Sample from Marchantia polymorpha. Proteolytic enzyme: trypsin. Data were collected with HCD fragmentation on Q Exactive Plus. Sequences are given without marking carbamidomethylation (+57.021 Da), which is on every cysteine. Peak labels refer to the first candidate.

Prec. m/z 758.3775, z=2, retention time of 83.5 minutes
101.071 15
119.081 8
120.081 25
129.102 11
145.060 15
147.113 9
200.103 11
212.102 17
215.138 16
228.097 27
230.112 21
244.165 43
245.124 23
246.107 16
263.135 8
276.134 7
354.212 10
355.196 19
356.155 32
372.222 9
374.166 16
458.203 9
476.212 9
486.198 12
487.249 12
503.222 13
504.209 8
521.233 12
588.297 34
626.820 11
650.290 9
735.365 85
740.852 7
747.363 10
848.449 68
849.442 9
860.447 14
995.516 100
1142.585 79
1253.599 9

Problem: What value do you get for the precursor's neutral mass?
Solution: The m/z less the proton mass (1.00728), all multiplied by 2, is 1514.740 Da.

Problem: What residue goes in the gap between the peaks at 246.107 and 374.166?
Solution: The observed gap, 128.059, agrees with the residue mass of glutamine (Q), 128.059.

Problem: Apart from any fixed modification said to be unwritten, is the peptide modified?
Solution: No, none to report.

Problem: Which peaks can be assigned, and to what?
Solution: y1 +K = 147.113 | y2 +P = 244.165 | y3 +Q = 372.222 | y4 +D = 487.249 | y5 +T = 588.297 | y6 +F = 735.365 | y7 +I = 848.449 | y8 +F = 995.516 | y9 +F = 1142.585 | b2 +SG = 145.060 | b3 +T = 246.107 | b4 +Q = 374.166 | b5 +F = 521.233 | y1-H2O = 129.102 | y3-H2O = 354.212 | y3-NH3 = 355.196 | y10-H2O 2+ = 626.820 | b3-H2O = 228.097 | b4-H2O = 356.155 | b5-H2O = 503.222 | b5-NH3 = 504.209 | b6-H2O = 650.290 | int TQ-H2O = 212.102 | int TQ = 230.112 | int QF = 276.134 | immonium Q = 101.071 | immonium F = 120.081

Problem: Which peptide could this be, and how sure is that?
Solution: SGTQFFIFTDQPK
P(correct): 99%

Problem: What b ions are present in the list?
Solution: b2, b3, b4 and b5.

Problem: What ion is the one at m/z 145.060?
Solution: m/z 145.060, ion b2, the first 2 residues (SG), charge 1+.

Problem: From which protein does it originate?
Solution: Fungal lipase-type domain-containing protein (AXG93_4492s1210, A0A176W5C4), residues 209 to 221 (shared; other genes: 1).